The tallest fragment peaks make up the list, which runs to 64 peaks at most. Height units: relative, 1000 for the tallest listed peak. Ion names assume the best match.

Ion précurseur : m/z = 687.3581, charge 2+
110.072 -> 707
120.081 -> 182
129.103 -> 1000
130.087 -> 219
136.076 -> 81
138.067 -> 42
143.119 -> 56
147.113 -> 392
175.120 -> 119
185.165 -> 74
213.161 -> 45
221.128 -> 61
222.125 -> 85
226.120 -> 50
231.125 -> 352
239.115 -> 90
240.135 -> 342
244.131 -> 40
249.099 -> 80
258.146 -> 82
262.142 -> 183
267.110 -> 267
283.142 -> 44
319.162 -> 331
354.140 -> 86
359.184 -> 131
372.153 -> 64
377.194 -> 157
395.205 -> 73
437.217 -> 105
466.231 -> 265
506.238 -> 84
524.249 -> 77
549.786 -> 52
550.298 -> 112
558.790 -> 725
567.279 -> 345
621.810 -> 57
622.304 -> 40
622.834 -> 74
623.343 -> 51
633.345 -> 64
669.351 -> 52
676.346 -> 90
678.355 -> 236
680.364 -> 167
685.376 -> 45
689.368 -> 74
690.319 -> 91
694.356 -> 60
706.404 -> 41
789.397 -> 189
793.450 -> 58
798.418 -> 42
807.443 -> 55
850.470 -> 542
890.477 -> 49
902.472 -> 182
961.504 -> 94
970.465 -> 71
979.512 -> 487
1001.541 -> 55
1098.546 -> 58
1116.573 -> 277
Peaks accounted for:
147.11 → y1
262.14 → y2
319.16 → y3
466.23 → y4
567.28 → y5
680.36 → y6
793.45 → y7
850.47 → y8
979.51 → y9
1116.57 → y10
558.79 → y10^2
622.83 → y11^2
258.15 → b2
395.21 → b3
524.25 → b4
694.36 → b6
807.44 → b7
129.10 → y1-H2O
130.09 → y1-NH3
244.13 → y2-H2O
961.50 → y9-H2O
549.79 → y10-H2O^2
240.14 → b2-H2O
377.19 → b3-H2O
506.24 → b4-H2O
676.35 → b6-H2O
890.48 → b8-H2O
678.36 → precursor-H2O^2
239.12 → internal HE-CO
249.10 → internal HE-H2O
267.11 → internal HE
437.22 → internal HEGL
110.07 → immonium H
120.08 → immonium F
Candidate peptides:
1. EKHEGLITFGDK, probability 99%
PTMs: none; Share of listed intensity explained: 76%; Bond coverage: 11 of 11; Precursor neutral mass: 1372.702 Da; Order not fixed by the main ion series: none

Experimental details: The sample was digested using trypsin. Note that fragmentation was by HCD.